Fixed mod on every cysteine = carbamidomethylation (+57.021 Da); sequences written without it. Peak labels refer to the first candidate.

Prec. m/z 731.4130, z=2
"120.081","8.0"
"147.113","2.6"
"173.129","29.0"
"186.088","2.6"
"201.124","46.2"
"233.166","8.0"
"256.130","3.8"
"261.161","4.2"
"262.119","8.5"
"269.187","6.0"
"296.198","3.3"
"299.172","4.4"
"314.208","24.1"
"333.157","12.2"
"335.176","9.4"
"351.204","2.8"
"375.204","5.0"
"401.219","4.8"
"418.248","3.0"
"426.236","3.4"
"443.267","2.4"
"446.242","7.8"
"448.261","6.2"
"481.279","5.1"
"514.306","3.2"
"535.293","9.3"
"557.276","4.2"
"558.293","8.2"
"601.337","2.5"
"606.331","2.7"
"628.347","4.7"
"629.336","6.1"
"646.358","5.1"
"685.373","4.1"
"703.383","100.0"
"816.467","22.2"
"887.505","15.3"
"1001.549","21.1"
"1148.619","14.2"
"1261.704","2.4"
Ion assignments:
y7 703.383
b2 201.124
a2 173.129
b3 314.208
y8 816.467
y10 1001.549
y9 887.505
y11 1148.619
internal FNA 333.157
y3 335.176
y5 535.293
internal FN 262.119
b5-17 558.293
F immonium 120.081
internal LF-28 233.166
internal LFNA 446.242
y4 448.261
b6-17 629.336
b6 646.358
internal LFN 375.204
b6-18 628.347
internal NAI 299.172
internal PASLGM 557.276
internal LF 261.161
y7-18 685.373
internal PAS 256.130
internal PASLG 426.236
b3-18 296.198
y6 606.331
internal NA 186.088
y1 147.113
b4-18 443.267
y12 1261.704
Putative peptide: SLLFNAIPASLGMK
Assignment confidence: 99%
Theoretical neutral mass: 1460.8061 Da
Error: +3.6 ppm
Intensity explained: 94%
From protein: Hydroperoxide isomerase ALOXE3 (ALOXE3, Q9BYJ1)
Taxon: Homo sapiens
Measured neutral mass: 1460.811 Da
Order not fixed by the main ion series: S1-L2, G12-M13

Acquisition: Sample species: Homo sapiens. Method used for fragmentation: HCD.